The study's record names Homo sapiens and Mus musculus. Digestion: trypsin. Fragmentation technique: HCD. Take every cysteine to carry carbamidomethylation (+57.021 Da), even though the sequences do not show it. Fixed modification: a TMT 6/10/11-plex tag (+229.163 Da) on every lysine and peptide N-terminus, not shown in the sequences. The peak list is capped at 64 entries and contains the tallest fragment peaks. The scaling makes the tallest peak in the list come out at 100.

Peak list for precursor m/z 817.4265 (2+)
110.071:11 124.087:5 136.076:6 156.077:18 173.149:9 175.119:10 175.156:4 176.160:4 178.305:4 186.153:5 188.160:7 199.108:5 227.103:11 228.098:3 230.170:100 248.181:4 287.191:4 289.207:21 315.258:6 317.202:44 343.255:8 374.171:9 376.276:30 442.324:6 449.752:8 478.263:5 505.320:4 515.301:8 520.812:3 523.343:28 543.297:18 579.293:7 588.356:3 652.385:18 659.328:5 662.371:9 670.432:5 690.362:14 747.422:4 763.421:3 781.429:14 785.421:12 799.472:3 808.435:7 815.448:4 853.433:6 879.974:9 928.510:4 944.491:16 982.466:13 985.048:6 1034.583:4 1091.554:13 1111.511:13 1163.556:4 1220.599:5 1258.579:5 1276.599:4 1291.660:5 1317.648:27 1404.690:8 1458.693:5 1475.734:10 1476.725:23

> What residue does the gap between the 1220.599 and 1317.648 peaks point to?
Gap: 97.049 | Match: proline (P) | Residue mass: 97.053

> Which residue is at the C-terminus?
Lysine (K)

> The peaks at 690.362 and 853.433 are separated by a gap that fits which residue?
The match is tyrosine (Y): gap 163.071, residue mass 163.063.

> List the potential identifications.
#1 SPEFYEEFK (confidence 99%)

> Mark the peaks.
136.076 imm Y
199.108 int(PE-CO)
227.103 int(PE)
230.170 whole tag
289.207 a(1)
317.202 b(1)
374.171 int(PEF)
376.276 y(1)
515.301 a(3)
523.343 y(2)
543.297 b(3)
652.385 y(3)
659.328 y(8)^2
662.371 a(4)
690.362 b(4)
763.421 y(4)-H2O
781.429 y(4)
853.433 b(5)
944.491 y(5)
982.466 b(6)
1091.554 y(6)
1111.511 b(7)
1220.599 y(7)
1258.579 b(8)
1317.648 y(8)

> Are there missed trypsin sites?
Zero missed sites.